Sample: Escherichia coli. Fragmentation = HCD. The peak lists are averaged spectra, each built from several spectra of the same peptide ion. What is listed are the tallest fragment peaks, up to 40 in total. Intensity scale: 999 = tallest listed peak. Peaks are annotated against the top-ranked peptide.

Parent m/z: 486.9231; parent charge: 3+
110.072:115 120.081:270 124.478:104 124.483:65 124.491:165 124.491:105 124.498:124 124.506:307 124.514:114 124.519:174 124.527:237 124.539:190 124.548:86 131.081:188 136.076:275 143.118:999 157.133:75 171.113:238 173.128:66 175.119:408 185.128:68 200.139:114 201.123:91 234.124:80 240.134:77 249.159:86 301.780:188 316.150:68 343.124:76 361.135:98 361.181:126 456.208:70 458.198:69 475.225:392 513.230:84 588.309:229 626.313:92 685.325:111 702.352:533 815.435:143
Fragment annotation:
y1: 175.12
y3: 361.18
y4: 475.23
y5: 588.31
y6: 702.35
y7: 815.44
b2: 171.11
y4-NH3: 458.20
y6-NH3: 685.33
b3-H2O: 240.13
b6-H2O: 513.23
b7-H2O: 626.31
a2: 143.12
internal LS-CO: 173.13
internal LS: 201.12
internal SDL: 316.15
internal SASD: 361.14
Suggested sequence: GLSASDLINLNADR
Posterior probability: 99%
PTMs: none | Formula: C60H103N19O23 | Order not fixed by the main ion series: G1-L2, S3-L7, A12-D13